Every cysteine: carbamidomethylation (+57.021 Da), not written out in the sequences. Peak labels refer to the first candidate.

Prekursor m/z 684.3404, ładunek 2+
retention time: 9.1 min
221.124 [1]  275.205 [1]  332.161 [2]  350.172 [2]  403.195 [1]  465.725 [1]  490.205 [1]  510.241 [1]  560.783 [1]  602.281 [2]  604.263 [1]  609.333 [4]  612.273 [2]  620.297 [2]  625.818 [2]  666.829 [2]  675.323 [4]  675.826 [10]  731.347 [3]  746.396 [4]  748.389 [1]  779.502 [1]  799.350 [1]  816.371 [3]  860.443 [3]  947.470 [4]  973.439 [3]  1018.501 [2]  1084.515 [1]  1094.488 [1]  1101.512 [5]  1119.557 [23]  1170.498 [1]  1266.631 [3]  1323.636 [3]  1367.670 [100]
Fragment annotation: 275.205: y2 +KK, 609.333: y5 +GYN, 746.396: y6 +H, 860.443: y7 +N, 947.470: y8 +S, 1018.501: y9 +A, 1119.557: y10 +T, 1266.631: y11 +F, 350.172: b3 +TFT, 816.371: b8, 465.725: y8-NH3²⁺, 332.161: b3-H2O, 403.195: b4-H2O, 604.263: b6-H2O, 799.350: b8-NH3, 602.281: b11-H2O²⁺, 675.323: prec-H2O²⁺, 675.826: prec-NH3²⁺, 1367.670: prec
Rank 1: TFTASNHGYNKK
Certainty: 0.99
Calculated monoisotopic mass: 1366.6630 Da | Bonds covered: 9 of 11 | Protein: L,D-transpeptidase catalytic domain (SAMN05444388_104386, A0A1M5N2Y1) | Protein positions: 44-55

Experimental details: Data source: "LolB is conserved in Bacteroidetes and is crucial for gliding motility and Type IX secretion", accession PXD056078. Taxonomy: Flavobacterium johnsoniae. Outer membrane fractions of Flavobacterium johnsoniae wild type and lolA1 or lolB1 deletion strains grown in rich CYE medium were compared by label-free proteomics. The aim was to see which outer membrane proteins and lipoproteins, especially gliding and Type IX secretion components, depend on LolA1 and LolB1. Protease: trypsin. Tandem mass spectra were obtained on timsTOF Pro.